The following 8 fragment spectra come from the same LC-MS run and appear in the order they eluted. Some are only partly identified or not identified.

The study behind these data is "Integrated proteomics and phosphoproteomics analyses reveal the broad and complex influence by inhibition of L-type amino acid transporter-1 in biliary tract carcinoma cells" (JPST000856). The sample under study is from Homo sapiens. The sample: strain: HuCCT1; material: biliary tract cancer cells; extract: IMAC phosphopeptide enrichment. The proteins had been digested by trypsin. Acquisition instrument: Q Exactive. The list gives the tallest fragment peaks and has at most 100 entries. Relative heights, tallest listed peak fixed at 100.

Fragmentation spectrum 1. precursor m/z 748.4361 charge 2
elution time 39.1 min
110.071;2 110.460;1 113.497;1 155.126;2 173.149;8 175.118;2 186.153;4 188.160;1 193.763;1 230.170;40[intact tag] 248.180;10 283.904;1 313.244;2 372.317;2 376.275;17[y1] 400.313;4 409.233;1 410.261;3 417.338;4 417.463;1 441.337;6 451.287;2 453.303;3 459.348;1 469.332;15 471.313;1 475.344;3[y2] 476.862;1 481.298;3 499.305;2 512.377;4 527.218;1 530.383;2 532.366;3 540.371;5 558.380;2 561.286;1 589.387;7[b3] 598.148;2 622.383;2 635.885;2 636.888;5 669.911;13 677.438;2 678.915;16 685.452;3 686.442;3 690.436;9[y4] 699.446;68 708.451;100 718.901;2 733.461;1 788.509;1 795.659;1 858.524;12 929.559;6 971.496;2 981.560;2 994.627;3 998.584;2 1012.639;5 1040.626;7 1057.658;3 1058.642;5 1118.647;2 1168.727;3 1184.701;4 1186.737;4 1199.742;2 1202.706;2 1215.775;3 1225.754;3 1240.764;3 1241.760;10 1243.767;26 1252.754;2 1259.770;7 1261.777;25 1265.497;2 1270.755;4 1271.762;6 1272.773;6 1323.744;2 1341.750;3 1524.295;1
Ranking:
1. (+229.16)-FVLC(+57.02)GTNVK(+229.16) (confidence 0.90)

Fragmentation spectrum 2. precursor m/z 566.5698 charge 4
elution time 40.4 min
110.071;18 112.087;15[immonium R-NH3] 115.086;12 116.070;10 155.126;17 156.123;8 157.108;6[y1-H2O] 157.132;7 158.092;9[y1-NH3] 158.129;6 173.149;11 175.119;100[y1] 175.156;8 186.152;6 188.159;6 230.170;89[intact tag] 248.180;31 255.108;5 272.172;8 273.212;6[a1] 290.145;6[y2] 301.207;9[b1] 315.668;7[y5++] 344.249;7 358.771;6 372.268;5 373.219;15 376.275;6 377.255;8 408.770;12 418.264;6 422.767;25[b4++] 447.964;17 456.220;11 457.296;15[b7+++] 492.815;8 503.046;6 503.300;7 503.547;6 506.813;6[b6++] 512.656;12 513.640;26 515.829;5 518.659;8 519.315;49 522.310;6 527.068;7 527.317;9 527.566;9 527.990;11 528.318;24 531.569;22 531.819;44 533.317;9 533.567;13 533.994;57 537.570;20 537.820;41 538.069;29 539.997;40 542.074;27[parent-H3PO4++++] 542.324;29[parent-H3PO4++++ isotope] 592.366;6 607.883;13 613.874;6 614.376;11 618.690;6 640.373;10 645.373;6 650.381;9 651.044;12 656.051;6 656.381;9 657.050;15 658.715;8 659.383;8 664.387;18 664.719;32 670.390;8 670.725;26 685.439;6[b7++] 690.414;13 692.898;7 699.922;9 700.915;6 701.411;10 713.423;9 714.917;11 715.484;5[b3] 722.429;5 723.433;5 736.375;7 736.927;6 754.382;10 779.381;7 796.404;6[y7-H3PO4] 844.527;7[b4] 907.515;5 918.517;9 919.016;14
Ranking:
1. (+229.16)-AGK(+229.16)EPAK(+229.16)PS(+79.97)PSRDR (confidence 0.80)
2. (+229.16)-AGK(+229.16)EPAK(+229.16)PSPS(+79.97)RDR (confidence 0.15)

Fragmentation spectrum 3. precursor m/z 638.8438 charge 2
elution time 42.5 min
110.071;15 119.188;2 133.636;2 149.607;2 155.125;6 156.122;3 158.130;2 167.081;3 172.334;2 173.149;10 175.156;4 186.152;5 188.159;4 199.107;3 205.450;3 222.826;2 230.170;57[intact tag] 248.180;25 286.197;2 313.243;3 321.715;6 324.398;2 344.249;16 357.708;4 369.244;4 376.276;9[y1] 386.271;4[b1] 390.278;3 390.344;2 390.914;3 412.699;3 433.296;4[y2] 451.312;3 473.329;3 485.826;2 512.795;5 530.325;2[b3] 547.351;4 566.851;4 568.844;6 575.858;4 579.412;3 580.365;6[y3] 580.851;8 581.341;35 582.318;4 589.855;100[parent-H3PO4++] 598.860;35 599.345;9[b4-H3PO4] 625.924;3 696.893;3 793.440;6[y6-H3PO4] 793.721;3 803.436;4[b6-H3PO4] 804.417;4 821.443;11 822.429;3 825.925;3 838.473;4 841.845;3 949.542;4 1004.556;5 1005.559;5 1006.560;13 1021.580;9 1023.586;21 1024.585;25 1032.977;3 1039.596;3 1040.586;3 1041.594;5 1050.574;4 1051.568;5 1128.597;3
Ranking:
1. (+229.16)-RSGS(+79.97)FGK(+229.16) (confidence 0.95)

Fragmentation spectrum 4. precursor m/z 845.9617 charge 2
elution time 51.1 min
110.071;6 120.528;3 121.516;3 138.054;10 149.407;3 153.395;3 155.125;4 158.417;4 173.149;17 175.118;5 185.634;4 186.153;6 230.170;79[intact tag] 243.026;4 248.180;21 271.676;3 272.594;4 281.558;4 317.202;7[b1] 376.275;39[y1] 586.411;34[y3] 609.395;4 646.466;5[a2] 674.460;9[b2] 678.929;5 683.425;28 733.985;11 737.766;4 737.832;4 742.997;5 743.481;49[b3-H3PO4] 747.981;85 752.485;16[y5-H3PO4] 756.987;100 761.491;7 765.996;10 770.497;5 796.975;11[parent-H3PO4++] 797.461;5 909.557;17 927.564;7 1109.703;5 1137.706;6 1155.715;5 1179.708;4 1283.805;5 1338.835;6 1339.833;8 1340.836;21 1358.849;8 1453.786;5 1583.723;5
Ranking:
1. (+229.16)-SK(+229.16)S(+79.97)PS(+79.97)PLK(+229.16) (confidence 0.99)

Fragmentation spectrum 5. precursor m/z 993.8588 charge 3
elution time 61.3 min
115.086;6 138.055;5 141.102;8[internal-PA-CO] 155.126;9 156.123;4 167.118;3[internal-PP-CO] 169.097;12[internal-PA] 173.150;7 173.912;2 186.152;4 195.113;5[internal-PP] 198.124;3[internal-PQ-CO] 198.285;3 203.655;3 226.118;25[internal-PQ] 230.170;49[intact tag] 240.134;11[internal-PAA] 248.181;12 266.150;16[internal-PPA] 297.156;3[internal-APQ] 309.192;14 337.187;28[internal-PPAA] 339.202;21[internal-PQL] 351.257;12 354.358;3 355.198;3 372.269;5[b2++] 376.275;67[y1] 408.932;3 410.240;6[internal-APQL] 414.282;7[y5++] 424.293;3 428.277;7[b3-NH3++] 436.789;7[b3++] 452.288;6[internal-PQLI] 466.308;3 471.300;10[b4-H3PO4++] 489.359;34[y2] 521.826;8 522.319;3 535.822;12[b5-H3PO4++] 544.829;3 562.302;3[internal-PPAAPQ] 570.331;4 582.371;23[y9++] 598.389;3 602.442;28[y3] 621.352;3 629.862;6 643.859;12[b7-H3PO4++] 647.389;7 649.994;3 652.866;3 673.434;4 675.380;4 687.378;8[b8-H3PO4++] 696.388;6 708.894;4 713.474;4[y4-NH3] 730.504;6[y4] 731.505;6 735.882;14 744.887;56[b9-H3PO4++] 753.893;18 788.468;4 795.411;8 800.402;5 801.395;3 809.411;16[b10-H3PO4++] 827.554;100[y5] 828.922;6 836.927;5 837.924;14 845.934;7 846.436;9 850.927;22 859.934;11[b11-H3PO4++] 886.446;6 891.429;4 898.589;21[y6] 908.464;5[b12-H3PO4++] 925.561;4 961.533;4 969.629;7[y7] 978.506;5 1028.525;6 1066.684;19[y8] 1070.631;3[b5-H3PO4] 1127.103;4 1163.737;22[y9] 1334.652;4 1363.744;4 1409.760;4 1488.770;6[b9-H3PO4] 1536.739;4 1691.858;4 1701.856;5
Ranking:
1. (+229.16)-K(+229.16)RES(+79.97)ESESDETPPAAPQLIK(+229.16) (confidence 0.90)

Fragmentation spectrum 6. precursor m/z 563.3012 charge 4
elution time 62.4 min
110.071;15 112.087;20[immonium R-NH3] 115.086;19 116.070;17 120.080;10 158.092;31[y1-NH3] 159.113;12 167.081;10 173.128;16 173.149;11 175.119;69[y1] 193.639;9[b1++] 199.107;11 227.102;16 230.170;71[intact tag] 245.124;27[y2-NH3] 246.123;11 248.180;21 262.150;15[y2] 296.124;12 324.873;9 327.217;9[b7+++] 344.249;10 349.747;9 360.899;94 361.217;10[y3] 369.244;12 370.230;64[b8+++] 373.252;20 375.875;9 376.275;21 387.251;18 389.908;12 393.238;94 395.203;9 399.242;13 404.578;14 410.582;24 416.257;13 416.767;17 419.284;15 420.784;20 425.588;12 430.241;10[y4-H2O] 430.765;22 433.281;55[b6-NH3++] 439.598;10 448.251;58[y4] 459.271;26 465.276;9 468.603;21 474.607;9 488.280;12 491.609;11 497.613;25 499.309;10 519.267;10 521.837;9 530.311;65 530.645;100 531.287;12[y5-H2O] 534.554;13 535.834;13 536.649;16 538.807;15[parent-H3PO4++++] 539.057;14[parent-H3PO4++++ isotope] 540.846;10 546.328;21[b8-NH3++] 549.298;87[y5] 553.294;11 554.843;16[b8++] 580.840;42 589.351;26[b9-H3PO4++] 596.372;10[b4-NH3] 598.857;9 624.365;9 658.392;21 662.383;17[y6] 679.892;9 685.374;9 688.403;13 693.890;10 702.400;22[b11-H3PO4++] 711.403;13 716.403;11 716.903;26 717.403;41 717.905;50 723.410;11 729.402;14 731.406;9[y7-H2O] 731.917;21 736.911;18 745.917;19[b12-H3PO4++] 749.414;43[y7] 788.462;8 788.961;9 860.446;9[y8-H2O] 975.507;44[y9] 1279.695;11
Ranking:
1. (+229.16)-RLGGLRPES(+79.97)PESLTSVSR (confidence 0.99)

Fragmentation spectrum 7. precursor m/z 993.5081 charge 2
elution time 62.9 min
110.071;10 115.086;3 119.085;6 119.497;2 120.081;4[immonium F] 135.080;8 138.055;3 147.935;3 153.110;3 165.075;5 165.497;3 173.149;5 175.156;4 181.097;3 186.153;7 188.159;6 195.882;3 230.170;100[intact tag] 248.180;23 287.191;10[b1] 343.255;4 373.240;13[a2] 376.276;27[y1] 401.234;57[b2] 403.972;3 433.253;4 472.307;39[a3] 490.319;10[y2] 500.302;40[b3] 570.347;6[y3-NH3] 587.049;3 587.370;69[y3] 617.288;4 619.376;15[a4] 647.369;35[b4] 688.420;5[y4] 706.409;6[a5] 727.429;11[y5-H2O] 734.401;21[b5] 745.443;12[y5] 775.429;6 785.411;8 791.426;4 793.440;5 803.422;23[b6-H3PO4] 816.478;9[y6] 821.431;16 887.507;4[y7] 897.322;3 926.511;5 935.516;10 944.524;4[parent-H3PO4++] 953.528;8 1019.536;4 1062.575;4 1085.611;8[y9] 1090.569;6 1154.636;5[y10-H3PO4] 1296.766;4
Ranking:
1. (+229.16)-GNVFSS(+79.97)PTAAGTPNK(+229.16) (confidence 0.70)
2. (+229.16)-GNVFSSPT(+79.97)AAGTPNK(+229.16) (confidence 0.25)

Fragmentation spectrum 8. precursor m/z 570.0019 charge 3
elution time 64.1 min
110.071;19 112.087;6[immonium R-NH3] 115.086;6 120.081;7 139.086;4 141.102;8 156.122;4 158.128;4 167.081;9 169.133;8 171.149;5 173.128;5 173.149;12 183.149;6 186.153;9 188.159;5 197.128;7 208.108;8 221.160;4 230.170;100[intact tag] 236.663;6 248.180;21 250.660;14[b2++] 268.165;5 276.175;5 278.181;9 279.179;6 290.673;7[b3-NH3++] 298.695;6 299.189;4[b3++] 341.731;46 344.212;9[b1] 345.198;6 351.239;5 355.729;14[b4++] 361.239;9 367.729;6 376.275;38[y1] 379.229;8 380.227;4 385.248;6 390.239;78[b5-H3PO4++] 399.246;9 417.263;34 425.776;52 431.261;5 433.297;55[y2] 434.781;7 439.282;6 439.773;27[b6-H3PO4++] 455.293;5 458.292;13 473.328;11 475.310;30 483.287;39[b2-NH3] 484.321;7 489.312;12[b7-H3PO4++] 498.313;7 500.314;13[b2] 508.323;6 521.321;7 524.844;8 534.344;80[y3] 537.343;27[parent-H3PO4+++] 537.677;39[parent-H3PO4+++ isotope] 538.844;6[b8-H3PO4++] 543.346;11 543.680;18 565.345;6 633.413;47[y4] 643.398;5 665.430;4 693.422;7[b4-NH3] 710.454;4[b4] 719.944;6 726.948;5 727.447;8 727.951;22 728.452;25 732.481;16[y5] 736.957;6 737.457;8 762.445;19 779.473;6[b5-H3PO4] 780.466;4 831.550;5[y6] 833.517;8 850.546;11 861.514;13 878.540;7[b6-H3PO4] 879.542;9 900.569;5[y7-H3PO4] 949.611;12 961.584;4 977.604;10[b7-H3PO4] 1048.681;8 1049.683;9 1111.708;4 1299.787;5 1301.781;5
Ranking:
1. (+229.16)-NRPLS(+79.97)VVVTGK(+229.16) (confidence 0.99)